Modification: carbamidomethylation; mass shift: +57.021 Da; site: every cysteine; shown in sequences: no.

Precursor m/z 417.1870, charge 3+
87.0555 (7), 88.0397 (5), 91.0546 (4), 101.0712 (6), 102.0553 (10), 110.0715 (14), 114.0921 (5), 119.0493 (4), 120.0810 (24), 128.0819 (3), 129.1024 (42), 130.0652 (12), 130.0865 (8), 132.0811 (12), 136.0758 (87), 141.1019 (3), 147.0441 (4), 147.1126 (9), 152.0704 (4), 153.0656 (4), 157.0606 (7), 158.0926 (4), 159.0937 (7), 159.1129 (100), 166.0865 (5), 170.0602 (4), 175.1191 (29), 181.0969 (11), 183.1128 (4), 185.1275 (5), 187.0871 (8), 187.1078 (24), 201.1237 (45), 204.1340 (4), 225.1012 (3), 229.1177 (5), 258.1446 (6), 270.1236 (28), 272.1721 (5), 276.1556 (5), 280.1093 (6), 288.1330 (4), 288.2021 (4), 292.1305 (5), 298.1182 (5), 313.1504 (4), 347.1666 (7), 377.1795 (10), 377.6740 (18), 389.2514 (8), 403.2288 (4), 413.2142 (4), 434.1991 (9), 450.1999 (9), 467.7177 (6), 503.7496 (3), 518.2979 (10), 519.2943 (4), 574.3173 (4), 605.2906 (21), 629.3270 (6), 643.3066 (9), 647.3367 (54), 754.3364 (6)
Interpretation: EWYQETHEK, 99%
Formula: C56H76N14O19
Error: -1.6 ppm
Bonds covered: 5 of 8
Species: Mus musculus
Measured neutral mass: 1248.539 Da
Order not shown by the fragments: E1-W2, Y3-Q4, E5-T6
Peak labels:
136.0758: Y immonium
129.1024: y1-H2O+
377.6740: y6-NH3++
110.0715: H immonium
377.1795: y6-H2O++
102.0553: a1+
147.1126: y1+
643.3066: y5+
130.0865: y1-NH3+
159.0937: W immonium
467.7177: y7++
258.1446: y2-H2O+
754.3364: y6-NH3+
101.0712: Q immonium
298.1182: b2-H2O+
276.1556: y2+
413.2142: y3+
313.1504: y5-H2O++
288.1330: a2+

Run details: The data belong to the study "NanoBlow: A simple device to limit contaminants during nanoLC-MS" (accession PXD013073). Biological source: Mus musculus. Conditions of this sample: material: brain tryptic digest; dose: 100 ng peptide injected. Digestion of the proteins employed trypsin. Run on Q Exactive, fragmented with HCD.